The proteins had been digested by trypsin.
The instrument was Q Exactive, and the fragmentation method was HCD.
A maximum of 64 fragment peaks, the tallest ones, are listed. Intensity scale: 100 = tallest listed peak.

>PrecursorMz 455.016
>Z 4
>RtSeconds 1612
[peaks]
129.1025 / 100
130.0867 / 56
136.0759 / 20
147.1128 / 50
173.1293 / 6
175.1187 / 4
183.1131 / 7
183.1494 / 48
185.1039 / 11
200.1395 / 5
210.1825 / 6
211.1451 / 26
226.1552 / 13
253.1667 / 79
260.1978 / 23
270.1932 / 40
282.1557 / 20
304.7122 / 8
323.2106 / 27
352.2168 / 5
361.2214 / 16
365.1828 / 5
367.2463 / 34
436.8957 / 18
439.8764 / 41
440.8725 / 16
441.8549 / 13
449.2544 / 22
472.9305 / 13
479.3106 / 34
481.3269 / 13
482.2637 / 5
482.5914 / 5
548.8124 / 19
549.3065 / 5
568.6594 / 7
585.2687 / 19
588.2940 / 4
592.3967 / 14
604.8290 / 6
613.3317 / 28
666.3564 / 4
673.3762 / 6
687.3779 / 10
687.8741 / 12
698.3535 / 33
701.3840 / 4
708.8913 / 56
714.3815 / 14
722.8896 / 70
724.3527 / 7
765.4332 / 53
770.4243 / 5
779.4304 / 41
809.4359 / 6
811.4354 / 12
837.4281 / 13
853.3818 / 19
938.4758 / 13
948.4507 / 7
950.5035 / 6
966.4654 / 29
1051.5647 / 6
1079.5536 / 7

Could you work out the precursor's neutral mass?
1816.035 Da, obtained as 4 × (m/z − 1.00728).

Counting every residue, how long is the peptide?
Residue count: 15.

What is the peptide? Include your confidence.
IRPPKEGERYFALLK (99%)

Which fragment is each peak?
y1-H2O 129.1025
y1-NH3 130.0867
imm Y 136.0759
y1 147.1128
b3-H2O(2+) 175.1187
PK internal 226.1552
b2-NH3 253.1667
y2 260.1978
b2 270.1932
PPK internal 323.2106
b6-H2O(2+) 352.2168
b6(2+) 361.2214
b3 367.2463
RPPK internal 479.3106
b12(3+) 482.2637
y9(2+) 548.8124
y14(3+) 568.6594
b5 592.3967
b10-H2O(2+) 604.8290
y10(2+) 613.3317
b11(2+) 687.3779
b11(2+) M+1 687.8741
b12-NH3(2+) 714.3815
b12(2+) 722.8896
y13-H2O(2+) 765.4332
b13-H2O(2+) 770.4243
b13(2+) 779.4304

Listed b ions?
b2, b3, b5, b6, b11, b12 and b13.

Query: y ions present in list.
y1, y2, y9, y10 and y14.

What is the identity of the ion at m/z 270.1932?
The ion b2 accounts for m/z 270.1932: the first 2 residues (IR), charge 1+.

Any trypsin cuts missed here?
2: after K5 and R9.